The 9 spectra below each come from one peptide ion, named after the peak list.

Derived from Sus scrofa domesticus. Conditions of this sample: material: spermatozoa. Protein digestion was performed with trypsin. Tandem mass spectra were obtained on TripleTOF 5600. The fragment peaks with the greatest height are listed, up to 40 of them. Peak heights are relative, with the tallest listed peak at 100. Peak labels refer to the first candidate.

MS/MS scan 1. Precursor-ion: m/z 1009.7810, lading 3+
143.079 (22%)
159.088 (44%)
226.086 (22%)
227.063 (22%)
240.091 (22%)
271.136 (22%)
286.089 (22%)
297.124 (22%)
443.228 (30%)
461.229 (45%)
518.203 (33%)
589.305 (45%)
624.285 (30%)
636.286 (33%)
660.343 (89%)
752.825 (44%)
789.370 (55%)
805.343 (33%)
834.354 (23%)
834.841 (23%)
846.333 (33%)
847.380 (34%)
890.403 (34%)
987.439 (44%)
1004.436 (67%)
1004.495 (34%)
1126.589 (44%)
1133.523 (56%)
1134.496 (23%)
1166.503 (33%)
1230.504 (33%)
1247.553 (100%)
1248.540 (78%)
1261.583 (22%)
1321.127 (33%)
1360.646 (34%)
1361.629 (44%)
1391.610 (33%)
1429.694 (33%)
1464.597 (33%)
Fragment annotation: [(443.228, "y4-H2O"), (461.229, "y4"), (589.305, "y5"), (624.285, "y11^2"), (660.343, "y6"), (752.825, "b12^2"), (789.370, "y7"), (834.354, "b13^2"), (846.333, "b7"), (987.439, "y9-NH3"), (1133.523, "y10"), (1230.504, "y11-NH3"), (1247.553, "y11"), (1360.646, "y12")]
Best hit: AEWDTDQWKTENYINENTEAQGEQK, strong
Precursor error: +1.5 ppm; Matched intensity: 43%

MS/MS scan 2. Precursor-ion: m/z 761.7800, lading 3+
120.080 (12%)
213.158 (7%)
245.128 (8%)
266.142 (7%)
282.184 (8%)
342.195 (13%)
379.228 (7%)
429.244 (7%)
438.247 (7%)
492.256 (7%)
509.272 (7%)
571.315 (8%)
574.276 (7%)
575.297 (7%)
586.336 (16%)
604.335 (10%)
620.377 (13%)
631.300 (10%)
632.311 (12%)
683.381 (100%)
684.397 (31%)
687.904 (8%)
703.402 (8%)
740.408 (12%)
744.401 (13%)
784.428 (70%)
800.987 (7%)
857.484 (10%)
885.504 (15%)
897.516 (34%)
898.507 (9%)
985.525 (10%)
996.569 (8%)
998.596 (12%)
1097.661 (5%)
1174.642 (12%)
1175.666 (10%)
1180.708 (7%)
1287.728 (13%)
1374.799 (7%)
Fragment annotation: [(120.080, "immonium F"), (213.158, "int LV"), (245.128, "int FP"), (342.195, "y6^2"), (379.228, "int PPAL"), (429.244, "int AFPL"), (509.272, "int PPSQV"), (571.315, "b6"), (586.336, "y5"), (683.381, "y6"), (684.397, "b7"), (687.904, "y13^2"), (784.428, "y7"), (897.516, "y8"), (996.569, "y9"), (1097.661, "y22-H2O^2"), (1174.642, "b13"), (1180.708, "y11"), (1287.728, "b14"), (1374.799, "y13")]
Best hit: AAFPLALGPAPPALVITPPSQVR, strong
Precursor error: +1.4 ppm; Matched intensity: 66%

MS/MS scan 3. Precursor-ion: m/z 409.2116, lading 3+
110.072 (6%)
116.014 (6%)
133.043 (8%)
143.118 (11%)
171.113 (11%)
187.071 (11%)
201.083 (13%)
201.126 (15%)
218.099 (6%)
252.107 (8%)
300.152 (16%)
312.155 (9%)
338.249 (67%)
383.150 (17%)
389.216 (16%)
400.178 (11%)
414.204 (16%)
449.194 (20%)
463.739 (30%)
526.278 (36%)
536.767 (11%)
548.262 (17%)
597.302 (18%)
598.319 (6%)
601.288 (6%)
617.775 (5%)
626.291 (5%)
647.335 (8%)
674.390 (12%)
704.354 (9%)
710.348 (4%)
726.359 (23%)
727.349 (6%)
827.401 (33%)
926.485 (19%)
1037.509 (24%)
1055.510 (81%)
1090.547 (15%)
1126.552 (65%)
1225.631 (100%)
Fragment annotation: [(110.072, "immonium H"), (143.118, "a2"), (171.113, "b2"), (300.152, "b3"), (389.216, "y3"), (414.204, "y7^2"), (463.739, "y8^2"), (526.278, "y4"), (726.359, "y6"), (827.401, "y7"), (1037.509, "y9-H2O"), (1055.510, "y9"), (1126.552, "y10")]
Best hit: VAEVTEAHVDR, very strong
Precursor error: +2.5 ppm; Matched intensity: 46%

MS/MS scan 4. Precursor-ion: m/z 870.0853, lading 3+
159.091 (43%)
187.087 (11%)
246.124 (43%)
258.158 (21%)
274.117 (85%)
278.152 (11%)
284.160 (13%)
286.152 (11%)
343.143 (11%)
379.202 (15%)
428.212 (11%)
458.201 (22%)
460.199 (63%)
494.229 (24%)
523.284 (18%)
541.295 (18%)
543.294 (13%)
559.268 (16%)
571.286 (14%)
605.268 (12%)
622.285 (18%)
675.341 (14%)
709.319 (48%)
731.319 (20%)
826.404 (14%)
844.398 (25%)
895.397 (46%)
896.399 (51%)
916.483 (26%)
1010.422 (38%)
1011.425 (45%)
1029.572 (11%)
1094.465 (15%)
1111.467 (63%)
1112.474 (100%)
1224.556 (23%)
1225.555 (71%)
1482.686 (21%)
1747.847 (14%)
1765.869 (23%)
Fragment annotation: [(159.091, "immonium W"), (246.124, "a2"), (274.117, "b2"), (278.152, "y2"), (284.160, "int PVS"), (379.202, "y3"), (428.212, "int PVSGS"), (458.201, "int WVGD"), (460.199, "b3"), (494.229, "y4"), (541.295, "int PVSGSL"), (559.268, "b4"), (605.268, "y5-NH3"), (622.285, "y5"), (709.319, "y6"), (731.319, "b6"), (826.404, "b7-H2O"), (844.398, "b7"), (895.397, "y7"), (896.399, "y7 isotope"), (1010.422, "y8"), (1011.425, "y8 isotope"), (1094.465, "y9-NH3"), (1111.467, "y9"), (1224.556, "y10"), (1747.847, "y16-NH3")]
Best hit: SWWVGDIPVSGSLLTDWSQDTMK, very strong
Precursor error: +1.0 ppm; Matched intensity: 69%

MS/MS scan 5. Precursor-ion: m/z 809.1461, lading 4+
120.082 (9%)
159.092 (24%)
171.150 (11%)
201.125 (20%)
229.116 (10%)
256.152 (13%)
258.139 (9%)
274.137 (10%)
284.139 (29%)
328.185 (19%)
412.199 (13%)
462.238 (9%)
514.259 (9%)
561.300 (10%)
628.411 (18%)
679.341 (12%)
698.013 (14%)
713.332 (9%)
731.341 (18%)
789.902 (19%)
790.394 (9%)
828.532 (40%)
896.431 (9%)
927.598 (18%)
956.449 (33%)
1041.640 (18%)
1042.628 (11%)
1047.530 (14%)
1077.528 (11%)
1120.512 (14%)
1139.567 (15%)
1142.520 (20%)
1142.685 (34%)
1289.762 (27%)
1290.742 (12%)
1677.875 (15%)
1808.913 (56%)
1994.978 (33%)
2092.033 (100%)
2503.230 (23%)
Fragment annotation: [(120.082, "immonium F"), (159.092, "immonium W"), (171.150, "a2"), (201.125, "int SL"), (284.139, "int WP"), (412.199, "int PGAW"), (679.341, "y5-NH3"), (698.013, "y16^3"), (713.332, "b8-H2O"), (731.341, "b8"), (789.902, "y12^2"), (896.431, "y14-NH3^2"), (956.449, "b11"), (1120.512, "y8-NH3"), (1139.567, "y17^2"), (1142.520, "b12"), (1677.875, "y13"), (1808.913, "y14"), (1994.978, "y15"), (2092.033, "y16"), (2503.230, "y20")]
Best hit: VVGGMSAEPGAWPWMVSLQIFMYHNNRR, strong
Precursor error: +1.0 ppm; Matched intensity: 62%

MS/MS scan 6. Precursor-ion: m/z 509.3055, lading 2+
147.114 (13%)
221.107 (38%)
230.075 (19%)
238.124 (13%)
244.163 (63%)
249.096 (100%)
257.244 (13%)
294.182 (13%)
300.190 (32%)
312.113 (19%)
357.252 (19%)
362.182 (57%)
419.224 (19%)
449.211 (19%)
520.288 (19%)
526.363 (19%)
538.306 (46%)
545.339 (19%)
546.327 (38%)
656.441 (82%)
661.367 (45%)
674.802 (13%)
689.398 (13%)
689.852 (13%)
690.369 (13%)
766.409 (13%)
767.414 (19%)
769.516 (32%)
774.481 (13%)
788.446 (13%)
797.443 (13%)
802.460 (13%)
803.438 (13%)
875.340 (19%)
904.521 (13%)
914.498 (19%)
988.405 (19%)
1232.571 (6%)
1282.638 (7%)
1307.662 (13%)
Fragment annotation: [(147.114, "y1"), (221.107, "a2"), (244.163, "y2"), (249.096, "b2"), (300.190, "int ISV"), (357.252, "y3"), (362.182, "b3"), (449.211, "b4"), (656.441, "y6"), (661.367, "b6"), (769.516, "y7")]
Best hit: (-17.03)-QHISVLLPK, strong
Precursor error: -5.3 ppm; Matched intensity: 51%

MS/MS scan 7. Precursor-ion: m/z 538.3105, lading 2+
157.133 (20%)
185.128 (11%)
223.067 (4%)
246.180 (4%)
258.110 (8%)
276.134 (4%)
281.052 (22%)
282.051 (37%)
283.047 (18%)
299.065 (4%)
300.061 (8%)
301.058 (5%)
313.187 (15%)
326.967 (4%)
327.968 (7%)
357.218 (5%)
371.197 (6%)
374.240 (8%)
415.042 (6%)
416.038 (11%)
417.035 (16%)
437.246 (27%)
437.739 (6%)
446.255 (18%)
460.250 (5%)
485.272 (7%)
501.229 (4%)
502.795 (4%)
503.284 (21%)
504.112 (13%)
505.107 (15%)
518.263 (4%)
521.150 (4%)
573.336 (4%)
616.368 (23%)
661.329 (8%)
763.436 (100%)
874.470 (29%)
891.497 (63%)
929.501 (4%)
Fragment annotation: [(157.133, "a2"), (185.128, "b2"), (246.180, "y2"), (258.110, "int EQ"), (276.134, "int QF"), (313.187, "b3"), (357.218, "y3-NH3"), (374.240, "y3"), (437.246, "y7-H2O^2"), (437.739, "y7-NH3^2"), (446.255, "y7^2"), (460.250, "b4"), (485.272, "y4-H2O"), (502.795, "y8^2"), (503.284, "y4"), (518.263, "int QFLE"), (573.336, "b5"), (616.368, "y5"), (763.436, "y6"), (874.470, "y7-NH3"), (891.497, "y7"), (929.501, "b8")]
Best hit: ALQFLEQVK, very strong
Precursor error: -0.8 ppm; Matched intensity: 67%

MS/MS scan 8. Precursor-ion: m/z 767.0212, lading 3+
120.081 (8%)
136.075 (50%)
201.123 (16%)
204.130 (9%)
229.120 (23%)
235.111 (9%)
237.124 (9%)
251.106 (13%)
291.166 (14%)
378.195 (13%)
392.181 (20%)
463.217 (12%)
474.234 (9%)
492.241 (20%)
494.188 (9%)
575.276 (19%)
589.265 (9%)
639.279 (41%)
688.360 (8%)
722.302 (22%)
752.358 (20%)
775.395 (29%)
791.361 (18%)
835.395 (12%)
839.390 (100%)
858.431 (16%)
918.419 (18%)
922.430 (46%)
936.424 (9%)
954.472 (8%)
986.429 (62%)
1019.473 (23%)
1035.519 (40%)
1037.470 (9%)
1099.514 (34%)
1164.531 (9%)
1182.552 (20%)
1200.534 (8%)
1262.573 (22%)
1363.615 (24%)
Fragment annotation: [(136.075, "immonium Y"), (201.123, "a2"), (204.130, "y2"), (229.120, "b2"), (291.166, "y3"), (378.195, "y4"), (392.181, "b3"), (463.217, "b4"), (474.234, "y5-H2O"), (492.241, "y5"), (575.276, "y6-CH4SO"), (589.265, "b6-H2O"), (639.279, "y6"), (688.360, "y7-CH4SO"), (722.302, "b7"), (752.358, "y7"), (775.395, "y8-CH4SO"), (835.395, "b8"), (839.390, "y8"), (918.419, "b9-H2O"), (922.430, "y9-CH4SO"), (936.424, "b9"), (986.429, "y9"), (1019.473, "b10-H2O"), (1037.470, "b10"), (1099.514, "y10"), (1182.552, "b11-H2O"), (1200.534, "b11"), (1262.573, "y11"), (1363.615, "y12")]
Best hit: LDYAGSDLTTYLM(+15.99)SLM(+15.99)NSSGK, very strong
Precursor error: +1.0 ppm; Matched intensity: 84%

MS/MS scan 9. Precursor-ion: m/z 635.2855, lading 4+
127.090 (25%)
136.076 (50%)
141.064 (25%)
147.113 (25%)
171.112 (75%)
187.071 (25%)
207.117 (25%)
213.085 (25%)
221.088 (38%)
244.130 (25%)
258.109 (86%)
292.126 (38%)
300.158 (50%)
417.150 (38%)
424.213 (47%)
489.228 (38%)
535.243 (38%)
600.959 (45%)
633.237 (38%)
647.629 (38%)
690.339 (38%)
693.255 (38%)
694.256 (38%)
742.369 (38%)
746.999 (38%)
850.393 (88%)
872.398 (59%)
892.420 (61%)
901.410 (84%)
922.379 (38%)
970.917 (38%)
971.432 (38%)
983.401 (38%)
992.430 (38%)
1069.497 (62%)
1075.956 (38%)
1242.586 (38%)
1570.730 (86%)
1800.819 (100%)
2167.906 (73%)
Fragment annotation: [(136.076, "immonium Y"), (147.113, "y1"), (171.112, "b2"), (187.071, "int GE"), (258.109, "int GEA"), (300.158, "b3"), (424.213, "y3"), (535.243, "y4-H2O"), (746.999, "y20^3"), (850.393, "y15^2"), (1075.956, "y19-NH3^2"), (1242.586, "y10"), (1570.730, "y14"), (1800.819, "y16"), (2167.906, "y19")]
Best hit: IGEAYGM(+15.99)TESSGPHTLSNHENYK, strong
Precursor error: +0.0 ppm; Matched intensity: 46%